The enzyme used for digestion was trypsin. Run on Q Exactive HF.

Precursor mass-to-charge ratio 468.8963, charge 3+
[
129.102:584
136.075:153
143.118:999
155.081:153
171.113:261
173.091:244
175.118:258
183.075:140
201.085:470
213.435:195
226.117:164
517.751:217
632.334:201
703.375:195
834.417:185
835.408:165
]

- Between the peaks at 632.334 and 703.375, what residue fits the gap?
  For a gap of 71.041, the match is alanine (A), with residue mass 71.037.

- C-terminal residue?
  R, that is, arginine.

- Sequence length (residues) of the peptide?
  13 residues long.

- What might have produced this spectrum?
  EAAVAEMAAKEER
Est. probability: 0.99

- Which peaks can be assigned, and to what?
  int. AV-CO 143.118, b2+ 201.085, int. AV 171.113, y1+ 175.118, a2+ 173.091, y9++ 517.751, y5+ 632.334, y6+ 703.375, y7+ 834.417, b2-H2O+ 183.075

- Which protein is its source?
  Cation:dicarboxylase symporter family transporter (PWF71_09665, A0AAJ5SL49, Microbacterium maritypicum), residues 459 to 471 (other genes whose proteins hold it: 2).

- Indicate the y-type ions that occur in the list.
  y1, y5, y6, y7 and y9.

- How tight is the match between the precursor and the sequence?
  The error is -3.1 ppm relative to the theoretical m/z of 468.8978.

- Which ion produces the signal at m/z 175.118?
  At m/z 175.118 the ion is y1+, which denotes the last residue (R), charge 1+.